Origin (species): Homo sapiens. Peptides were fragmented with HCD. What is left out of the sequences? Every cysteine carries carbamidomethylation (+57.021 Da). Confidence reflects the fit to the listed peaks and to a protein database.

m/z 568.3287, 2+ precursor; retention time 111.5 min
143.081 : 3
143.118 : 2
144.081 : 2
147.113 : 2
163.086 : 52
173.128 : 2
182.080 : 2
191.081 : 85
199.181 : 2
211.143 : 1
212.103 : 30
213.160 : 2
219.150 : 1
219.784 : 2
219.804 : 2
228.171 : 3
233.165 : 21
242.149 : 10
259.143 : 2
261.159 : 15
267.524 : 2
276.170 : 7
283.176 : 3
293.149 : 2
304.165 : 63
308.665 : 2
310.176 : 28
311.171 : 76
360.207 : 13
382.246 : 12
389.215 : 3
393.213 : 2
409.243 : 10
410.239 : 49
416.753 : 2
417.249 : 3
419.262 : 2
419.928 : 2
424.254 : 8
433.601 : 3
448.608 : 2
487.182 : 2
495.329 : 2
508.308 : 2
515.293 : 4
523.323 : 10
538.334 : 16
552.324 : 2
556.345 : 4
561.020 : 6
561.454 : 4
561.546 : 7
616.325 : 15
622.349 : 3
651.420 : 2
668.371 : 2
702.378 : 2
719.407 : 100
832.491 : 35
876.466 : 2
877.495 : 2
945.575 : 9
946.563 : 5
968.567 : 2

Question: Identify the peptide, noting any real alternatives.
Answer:
1. [+43.0058]-FIIPNVVKY - 0.99

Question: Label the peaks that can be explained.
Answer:
163.086 a1
182.080 y1
191.081 b1
211.143 int IP
212.103 int PN
228.171 int VK
276.170 a2
293.149 y2-NH3
304.165 b2
310.176 y2
311.171 int PNV
360.207 y6++
409.243 y3
410.239 int PNVV
416.753 y7++
417.249 b3
424.254 int IPNV
508.308 y4
538.334 int PNVVK
622.349 y5
702.378 y6-NH3
719.407 y6
832.491 y7
945.575 y8